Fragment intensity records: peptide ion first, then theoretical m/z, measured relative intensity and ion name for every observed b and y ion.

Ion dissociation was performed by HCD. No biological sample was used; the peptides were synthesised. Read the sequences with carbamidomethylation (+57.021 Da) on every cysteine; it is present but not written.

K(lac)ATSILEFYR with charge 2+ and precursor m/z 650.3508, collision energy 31
[
'175.119': 26 y1;
'272.160': 67 b2;
'287.166': 1 b5++;
'338.182': 11 y2;
'373.208': 38 b3;
'408.229': 1 b7++;
'420.734': 1 y6++;
'460.240': 2 b4;
'481.763': 1 b8++;
'485.251': 25 y3;
'514.774': 1 y8++;
'614.293': 23 y4;
'686.408': 1 b6;
'727.377': 51 y5;
'815.451': 1 b7;
'840.461': 21 y6;
'927.493': 40 y7;
'962.519': 1 b8;
'1028.541': 100 y8;
'1099.578': 31 y9
]

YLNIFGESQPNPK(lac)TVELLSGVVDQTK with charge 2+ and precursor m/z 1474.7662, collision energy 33
[
'147.113': 8 y1;
'248.160': 11 y2;
'277.155': 39 b2;
'376.219': 14 y3;
'391.198': 100 b3;
'491.246': 24 y4;
'504.282': 21 b4;
'590.314': 33 y5;
'689.383': 12 y6;
'746.404': 32 y7;
'833.436': 48 y8;
'946.520': 30 y9;
'1059.604': 23 y10;
'1188.647': 30 y11;
'1263.600': 8 b11;
'1388.763': 23 y13;
'1685.932': 29 y15;
'1897.028': 14 y17
]

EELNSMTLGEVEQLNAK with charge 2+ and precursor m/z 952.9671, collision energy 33
[
'147.113': 23 y1;
'218.150': 11 y2;
'259.092': 64 b2;
'332.193': 33 y3;
'372.177': 14 b3;
'445.277': 42 y4;
'573.336': 25 y5;
'702.378': 38 y6;
'801.446': 25 y7;
'930.489': 19 y8;
'987.511': 100 y9;
'1100.595': 42 y10;
'1201.642': 65 y11;
'1332.683': 24 y12;
'1419.715': 22 y13;
'1533.758': 15 y14
]

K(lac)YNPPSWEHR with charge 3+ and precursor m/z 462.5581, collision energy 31
[
'156.593': 5 y2++;
'175.119': 84 y1;
'312.178': 37 y2;
'314.154': 15 y4++;
'336.671': 2 b5++;
'364.187': 24 b2;
'380.187': 5 b6++;
'406.196': 21 y6++;
'441.220': 28 y3;
'454.722': 100 y7++;
'478.230': 49 b3;
'511.744': 9 y8++;
'575.282': 11 b4;
'627.300': 17 y4;
'714.332': 26 y5;
'759.367': 4 b6;
'811.385': 41 y6;
'908.437': 6 y7
]

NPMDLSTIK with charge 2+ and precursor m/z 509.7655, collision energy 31
[
'147.113': 100 y1;
'212.103': 19 b2;
'260.197': 31 y2;
'343.143': 9 b3;
'361.245': 12 y3;
'448.277': 51 y4;
'452.744': 84 y8++;
'458.170': 6 b4;
'561.361': 27 y5;
'676.388': 64 y6;
'807.428': 38 y7;
'904.481': 24 y8
]

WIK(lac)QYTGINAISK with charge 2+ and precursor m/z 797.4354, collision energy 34
[
'147.113': 35 y1;
'234.145': 62 y2;
'300.171': 25 b2;
'347.229': 30 y3;
'402.235': 6 y8++;
'418.266': 19 y4;
'500.287': 50 b3;
'532.309': 43 y5;
'628.345': 10 b4;
'645.393': 13 y6;
'647.854': 8 y11++;
'702.414': 45 y7;
'803.462': 71 y8;
'892.456': 4 b6;
'949.478': 18 b7;
'966.525': 100 y9;
'1062.562': 7 b8;
'1094.584': 52 y10;
'1247.642': 4 b10;
'1294.700': 74 y11;
'1407.784': 7 y12
]

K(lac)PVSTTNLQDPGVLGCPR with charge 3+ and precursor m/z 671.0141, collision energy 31
[
'175.119': 60 y1;
'272.172': 23 y2;
'298.176': 15 b2;
'343.690': 3 b6++;
'379.703': 2 y7++;
'397.245': 49 b3;
'457.253': 27 b8++;
'484.277': 34 b4;
'489.224': 21 y4;
'521.282': 1 b9++;
'578.796': 16 b10++;
'585.324': 14 b5;
'655.833': 3 b12++;
'686.372': 30 b6;
'758.398': 43 y7;
'761.909': 1 b14++;
'800.415': 100 b7;
'913.499': 40 b8;
'970.477': 6 y9;
'1041.557': 14 b9;
'1156.584': 55 b10;
'1253.637': 1 b11;
'1310.659': 12 b12;
'1614.790': 3 y15
]

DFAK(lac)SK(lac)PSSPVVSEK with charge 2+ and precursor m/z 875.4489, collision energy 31
[
'147.113': 12 y1;
'263.103': 21 b2;
'276.155': 3 y2;
'334.140': 16 b3;
'363.187': 25 y3;
'462.256': 10 y4;
'465.251': 1 y9++;
'503.248': 1 b8++;
'534.256': 15 b4;
'561.324': 2 y5;
'565.309': 2 y10++;
'595.290': 1 b10++;
'608.825': 1 y11++;
'621.288': 6 b5;
'644.825': 1 b11++;
'658.377': 15 y6;
'708.883': 1 y12++;
'745.409': 7 y7;
'802.396': 2 b14++;
'821.404': 2 b6;
'832.441': 4 y8;
'929.494': 100 y9;
'1129.610': 13 y10;
'1189.573': 1 b10;
'1216.642': 30 y11;
'1288.642': 1 b11;
'1416.758': 2 y12;
'1487.795': 1 y13
]

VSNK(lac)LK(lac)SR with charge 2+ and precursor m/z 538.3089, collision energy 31
[
'175.119': 34 y1;
'187.108': 41 b2;
'262.151': 40 y2;
'288.179': 1 y4++;
'301.151': 8 b3;
'388.237': 11 y5++;
'445.259': 14 y6++;
'462.267': 94 y3;
'488.775': 8 y7++;
'501.267': 9 b4;
'575.351': 100 y4;
'614.351': 6 b5;
'775.467': 28 y5;
'814.467': 1 b6;
'889.510': 68 y6;
'976.542': 53 y7
]